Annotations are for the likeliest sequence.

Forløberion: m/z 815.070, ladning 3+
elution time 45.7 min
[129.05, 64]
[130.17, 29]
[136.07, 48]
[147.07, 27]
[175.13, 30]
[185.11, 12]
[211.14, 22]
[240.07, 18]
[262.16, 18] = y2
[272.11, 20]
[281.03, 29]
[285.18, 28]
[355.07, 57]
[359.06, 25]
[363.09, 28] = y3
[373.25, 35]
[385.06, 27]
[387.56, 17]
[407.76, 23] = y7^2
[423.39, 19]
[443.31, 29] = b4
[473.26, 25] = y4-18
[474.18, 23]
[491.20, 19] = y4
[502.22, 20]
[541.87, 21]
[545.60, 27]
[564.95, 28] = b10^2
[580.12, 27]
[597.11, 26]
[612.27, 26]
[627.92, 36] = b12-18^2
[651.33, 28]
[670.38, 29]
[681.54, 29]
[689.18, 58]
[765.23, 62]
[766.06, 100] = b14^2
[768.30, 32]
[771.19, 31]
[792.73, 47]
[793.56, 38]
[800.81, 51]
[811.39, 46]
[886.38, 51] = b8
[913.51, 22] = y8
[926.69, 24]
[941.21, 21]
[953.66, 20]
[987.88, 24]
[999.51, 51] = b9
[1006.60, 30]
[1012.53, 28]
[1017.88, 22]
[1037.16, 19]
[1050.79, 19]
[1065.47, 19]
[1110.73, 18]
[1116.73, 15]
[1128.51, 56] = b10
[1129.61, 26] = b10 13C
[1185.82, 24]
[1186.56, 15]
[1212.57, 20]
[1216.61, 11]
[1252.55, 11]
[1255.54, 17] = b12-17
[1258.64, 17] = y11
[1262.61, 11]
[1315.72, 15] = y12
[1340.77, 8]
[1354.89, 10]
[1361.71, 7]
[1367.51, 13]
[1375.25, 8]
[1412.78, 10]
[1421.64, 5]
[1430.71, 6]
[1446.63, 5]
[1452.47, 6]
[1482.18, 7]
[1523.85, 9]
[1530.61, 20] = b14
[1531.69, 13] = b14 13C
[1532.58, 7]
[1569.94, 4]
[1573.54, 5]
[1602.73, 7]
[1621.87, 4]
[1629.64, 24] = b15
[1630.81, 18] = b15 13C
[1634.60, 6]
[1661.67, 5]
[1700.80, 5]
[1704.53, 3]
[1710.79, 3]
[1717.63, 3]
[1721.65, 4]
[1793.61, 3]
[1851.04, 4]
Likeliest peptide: TGQRAQEDLEGSEEVPLIQTKD, 99%
Mods: none | Theoretical neutral mass: 2442.1874 Da | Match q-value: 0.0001 | Neutral mass: 2442.188 Da

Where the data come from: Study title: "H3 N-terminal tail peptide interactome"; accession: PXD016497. Organism: Xenopus laevis. Recorded for this sample: material: egg extract; extract: biotinylated H3.3 N-terminal tail peptide pull-down, streptavidin beads. Digestion was done with trypsin. Instrument used: Orbitrap Fusion. Fragmentation used: HCD. Fragment m/z values are accurate only to about 0.5.